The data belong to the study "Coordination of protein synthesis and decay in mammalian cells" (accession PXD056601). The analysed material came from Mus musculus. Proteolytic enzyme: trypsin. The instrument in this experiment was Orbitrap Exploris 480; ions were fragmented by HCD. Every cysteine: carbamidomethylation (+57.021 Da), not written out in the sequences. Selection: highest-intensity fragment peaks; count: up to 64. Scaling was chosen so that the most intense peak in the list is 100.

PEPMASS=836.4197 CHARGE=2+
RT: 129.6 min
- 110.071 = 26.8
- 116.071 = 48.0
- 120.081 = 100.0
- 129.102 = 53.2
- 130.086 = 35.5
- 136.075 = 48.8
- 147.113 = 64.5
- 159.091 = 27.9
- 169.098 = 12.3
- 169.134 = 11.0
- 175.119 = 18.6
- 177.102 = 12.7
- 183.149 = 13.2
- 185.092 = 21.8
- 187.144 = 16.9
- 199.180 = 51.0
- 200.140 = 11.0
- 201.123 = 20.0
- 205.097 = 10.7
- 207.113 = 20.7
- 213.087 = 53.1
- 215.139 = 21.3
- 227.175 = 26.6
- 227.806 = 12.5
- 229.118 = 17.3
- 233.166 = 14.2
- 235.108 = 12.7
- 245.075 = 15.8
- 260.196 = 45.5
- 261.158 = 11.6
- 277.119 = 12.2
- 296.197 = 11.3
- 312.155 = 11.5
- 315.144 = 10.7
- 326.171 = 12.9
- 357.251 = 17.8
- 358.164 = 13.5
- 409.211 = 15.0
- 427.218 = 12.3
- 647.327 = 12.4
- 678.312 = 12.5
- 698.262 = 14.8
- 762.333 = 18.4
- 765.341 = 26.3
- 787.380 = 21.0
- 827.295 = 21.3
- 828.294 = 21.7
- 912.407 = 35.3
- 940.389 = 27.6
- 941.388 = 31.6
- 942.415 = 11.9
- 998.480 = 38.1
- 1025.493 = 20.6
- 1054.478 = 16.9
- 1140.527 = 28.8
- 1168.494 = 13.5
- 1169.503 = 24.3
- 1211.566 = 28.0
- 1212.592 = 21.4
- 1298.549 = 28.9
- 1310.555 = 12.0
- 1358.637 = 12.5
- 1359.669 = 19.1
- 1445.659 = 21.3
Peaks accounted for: 120.081 = imm(F) | 129.102 = y1-18 | 130.086 = y1-17 | 147.113 = y1 | 199.180 = a2 | 227.175 = b2 | 260.196 = y2 | 296.197 = b3-18 | 678.312 = y5 | 765.341 = y6 | 912.407 = y7 | 1025.493 = y8 | 1140.527 = y9 | 1211.566 = y10 | 1358.637 = y11 | 1445.659 = y12
Possible peptides: {"LLSFADLFSCEELK": "very strong"}
Modified residues: only the fixed ones; Theoretical neutral mass: 1670.8226 Da; Precursor error: +1.4 ppm; Bonds covered: 10 of 13; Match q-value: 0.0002; Protein: Kelch repeat and BTB domain-containing protein 2 (Kbtbd2, G3X9X1); Protein positions: 136-149